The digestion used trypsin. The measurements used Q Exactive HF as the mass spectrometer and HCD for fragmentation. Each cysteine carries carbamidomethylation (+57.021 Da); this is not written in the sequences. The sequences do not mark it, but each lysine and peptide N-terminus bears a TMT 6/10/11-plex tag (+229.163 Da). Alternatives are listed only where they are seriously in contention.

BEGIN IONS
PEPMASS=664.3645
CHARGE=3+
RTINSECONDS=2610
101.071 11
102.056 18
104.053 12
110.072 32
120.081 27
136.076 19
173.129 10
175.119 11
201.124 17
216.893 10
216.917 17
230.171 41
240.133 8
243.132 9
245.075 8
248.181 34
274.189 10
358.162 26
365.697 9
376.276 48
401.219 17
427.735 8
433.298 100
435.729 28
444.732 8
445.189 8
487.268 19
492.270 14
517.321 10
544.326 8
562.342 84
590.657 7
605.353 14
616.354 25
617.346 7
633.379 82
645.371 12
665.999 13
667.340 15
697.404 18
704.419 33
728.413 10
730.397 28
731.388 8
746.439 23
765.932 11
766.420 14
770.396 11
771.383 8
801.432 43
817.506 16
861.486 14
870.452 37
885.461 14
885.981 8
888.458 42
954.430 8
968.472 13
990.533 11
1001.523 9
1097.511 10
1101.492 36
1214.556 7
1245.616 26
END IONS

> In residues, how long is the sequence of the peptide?
Length: 15 residues.

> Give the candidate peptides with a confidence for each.
1) ASVENASLEDLAEGK (near certain)

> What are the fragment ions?
- y_1, 376.28
- y_2, 433.30
- y_3, 562.34
- y_4, 633.38
- y_6, 861.49
- y_7, 990.53
- b_4, 616.35
- b_5, 730.40
- b_6, 801.43
- b_7, 888.46
- b_10, 1245.62
- y_3-H2O, 544.33
- b_7-H2O, 870.45
- int. SL-CO, 173.13
- int. SL, 201.12
- int. LE, 243.13
- int. LED, 358.16
- immonium E, 102.06
- tag ion, 230.17

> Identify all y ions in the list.
y1, y2, y3, y4, y6 and y7.